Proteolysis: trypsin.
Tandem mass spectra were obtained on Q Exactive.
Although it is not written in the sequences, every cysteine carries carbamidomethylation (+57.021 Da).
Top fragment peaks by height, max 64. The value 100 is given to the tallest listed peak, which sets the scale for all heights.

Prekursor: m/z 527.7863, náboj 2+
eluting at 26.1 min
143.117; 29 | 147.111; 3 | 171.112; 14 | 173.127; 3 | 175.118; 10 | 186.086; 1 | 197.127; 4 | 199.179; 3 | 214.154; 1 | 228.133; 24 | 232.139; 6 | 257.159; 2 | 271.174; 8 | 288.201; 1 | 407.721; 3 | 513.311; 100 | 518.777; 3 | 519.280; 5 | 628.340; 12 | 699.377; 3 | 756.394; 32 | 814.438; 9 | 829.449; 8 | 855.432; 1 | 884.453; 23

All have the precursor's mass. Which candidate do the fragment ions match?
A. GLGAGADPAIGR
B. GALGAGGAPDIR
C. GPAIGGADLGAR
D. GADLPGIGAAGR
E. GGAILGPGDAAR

A. In terms of matched b and y ions, the counts are 9 for A, 4 for B, 2 for C, 2 for D and 3 for E.

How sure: 99%
Interpreted peaks: 143.12 a2+; 171.11 b2+; 175.12 y1+; 186.09 int(GAG); 228.13 b3+; 232.14 y2+; 513.31 y5+; 518.78 parent-H2O++; 628.34 y6+; 699.38 y7+; 756.39 y8+; 884.45 y10+